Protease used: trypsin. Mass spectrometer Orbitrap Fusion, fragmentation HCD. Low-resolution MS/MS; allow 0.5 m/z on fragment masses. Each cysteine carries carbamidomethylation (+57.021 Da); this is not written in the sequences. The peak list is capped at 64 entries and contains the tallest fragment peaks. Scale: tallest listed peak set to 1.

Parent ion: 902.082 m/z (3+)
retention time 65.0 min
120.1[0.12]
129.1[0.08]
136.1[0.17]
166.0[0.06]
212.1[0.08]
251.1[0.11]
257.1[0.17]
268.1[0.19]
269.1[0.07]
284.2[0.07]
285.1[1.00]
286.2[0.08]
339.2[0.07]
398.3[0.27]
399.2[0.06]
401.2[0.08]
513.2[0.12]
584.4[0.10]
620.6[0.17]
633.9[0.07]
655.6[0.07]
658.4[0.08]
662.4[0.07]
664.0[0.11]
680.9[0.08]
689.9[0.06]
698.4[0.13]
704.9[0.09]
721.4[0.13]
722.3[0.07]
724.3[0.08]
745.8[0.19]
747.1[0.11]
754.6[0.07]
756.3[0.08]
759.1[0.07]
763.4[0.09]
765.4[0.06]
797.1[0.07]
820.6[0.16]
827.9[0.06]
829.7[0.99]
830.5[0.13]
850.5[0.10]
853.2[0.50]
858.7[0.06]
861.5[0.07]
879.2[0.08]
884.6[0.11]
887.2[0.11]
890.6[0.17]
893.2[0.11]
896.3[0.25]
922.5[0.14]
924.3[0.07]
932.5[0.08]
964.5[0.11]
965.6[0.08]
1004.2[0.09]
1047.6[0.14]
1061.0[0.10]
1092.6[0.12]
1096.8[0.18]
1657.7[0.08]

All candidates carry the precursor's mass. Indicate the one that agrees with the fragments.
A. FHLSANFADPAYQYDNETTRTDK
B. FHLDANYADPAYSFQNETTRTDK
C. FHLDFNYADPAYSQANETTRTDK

Final answer: B, FHLDANYADPAYSFQNETTRTDK.

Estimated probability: 0.99
Peak assignments: 120.1 (Imm-F) | 129.1 (y1-18) | 136.1 (Imm-Y) | 257.1 (a2 or b4^2+) | 285.1 (b2) | 398.3 (b3) | 399.2 (b3 M+1) | 513.2 (b4) | 584.4 (b5) | 620.6 (y5 or y10^2+) | 664.0 (y11^2+) | 680.9 (b12-18^2+) | 689.9 (b12^2+) | 698.4 (b6) | 721.4 (y6) | 722.3 (y6 M+1) | 724.3 (b13-18^2+) | 745.8 (y12^2+) | 820.6 (y14-18^2+) | 829.7 (y14^2+) | 850.5 (y7) | 853.2 (y22^3+) | 861.5 (b7) | 887.2 (y15^2+) | 896.3 (p-18^3+) | 922.5 (y16^2+) | 932.5 (b8) | 964.5 (y8) | 965.6 (y8 M+1) | 1004.2 (y17^2+) | 1047.6 (b9) | 1061.0 (y18^2+) | 1092.6 (y9) | 1096.8 (y19^2+) | 1657.7 (y14)